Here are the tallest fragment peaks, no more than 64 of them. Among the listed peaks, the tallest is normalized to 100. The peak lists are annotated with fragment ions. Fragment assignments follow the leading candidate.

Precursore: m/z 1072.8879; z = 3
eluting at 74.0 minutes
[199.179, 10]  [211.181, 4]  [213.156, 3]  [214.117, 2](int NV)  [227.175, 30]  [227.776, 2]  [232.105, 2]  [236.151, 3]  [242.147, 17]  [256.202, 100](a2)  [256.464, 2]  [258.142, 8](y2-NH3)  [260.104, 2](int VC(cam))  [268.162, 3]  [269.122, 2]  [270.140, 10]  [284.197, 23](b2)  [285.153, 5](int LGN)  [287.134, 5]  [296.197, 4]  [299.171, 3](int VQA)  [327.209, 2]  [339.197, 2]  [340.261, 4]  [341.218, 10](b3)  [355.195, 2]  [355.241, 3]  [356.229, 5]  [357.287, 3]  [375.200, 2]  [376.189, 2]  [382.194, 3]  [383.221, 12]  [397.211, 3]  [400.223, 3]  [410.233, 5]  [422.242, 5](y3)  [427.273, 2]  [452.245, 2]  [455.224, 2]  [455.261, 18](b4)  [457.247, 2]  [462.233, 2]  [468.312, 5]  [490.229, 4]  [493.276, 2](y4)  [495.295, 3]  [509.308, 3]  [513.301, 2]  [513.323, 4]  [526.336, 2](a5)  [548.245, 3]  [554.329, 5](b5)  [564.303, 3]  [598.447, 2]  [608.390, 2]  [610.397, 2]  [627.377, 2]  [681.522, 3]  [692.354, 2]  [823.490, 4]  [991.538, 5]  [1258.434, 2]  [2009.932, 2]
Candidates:
  (cam)-LLGNVLVC(cam)VLAHHFGHDFNPQVQAAFQK | less likely

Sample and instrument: Tryptic digestion (2 h, 25 °C, 50 mM NH4HCO3), C18 cleanup, dried; nanoLC on PepMap C18 trap and analytical column, formic acid water/acetonitrile gradient, ESI-Q-TOF MS/MS in positive mode, data-dependent top-10 fragmentation. Recorded for this sample: extract: tryptic peptide digest. Proteolytic enzyme: trypsin. Instrument for these spectra: timsTOF HT.